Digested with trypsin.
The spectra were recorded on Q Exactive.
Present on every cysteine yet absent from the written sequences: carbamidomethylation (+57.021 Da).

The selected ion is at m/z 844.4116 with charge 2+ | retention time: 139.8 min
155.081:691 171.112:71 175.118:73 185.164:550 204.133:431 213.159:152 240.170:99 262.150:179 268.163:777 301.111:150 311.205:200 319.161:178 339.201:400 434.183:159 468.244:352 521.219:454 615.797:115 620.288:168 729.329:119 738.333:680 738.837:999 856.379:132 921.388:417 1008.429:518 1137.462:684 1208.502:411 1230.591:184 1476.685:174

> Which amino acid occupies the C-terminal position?
Lysine, i.e. K.

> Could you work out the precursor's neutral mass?
From (m/z − 1.00728) × 2 we get 1686.809 Da.

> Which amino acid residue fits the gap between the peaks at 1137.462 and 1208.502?
The gap amounts to 71.040; the matching residue is alanine (A) at residue mass 71.037.

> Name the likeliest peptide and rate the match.
VLPGLAESWDVSDDGK (99%)

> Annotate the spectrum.
155.081 -> internal PG, 171.112 -> internal GL, 185.164 -> a2, 204.133 -> y2, 213.159 -> b2, 268.163 -> internal LPG, 319.161 -> y3, 339.201 -> internal PGLA, 434.183 -> y4, 468.244 -> internal PGLAE, 521.219 -> y5, 620.288 -> y6, 729.329 -> y14-H2O(2+), 738.333 -> y14(2+), 738.837 -> y14(2+)+i, 921.388 -> y8, 1008.429 -> y9, 1137.462 -> y10, 1208.502 -> y11

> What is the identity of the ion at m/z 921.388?
Assignment for m/z 921.388: y8, i.e. the last 8 residues (WDVSDDGK), charge 1+.

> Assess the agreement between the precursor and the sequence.
The error is -0.8 ppm relative to the theoretical m/z of 844.4123.

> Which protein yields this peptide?
Di/tripeptide-binding protein 1 (dppA1, A0A0H2ZGV2), residues 75 to 90.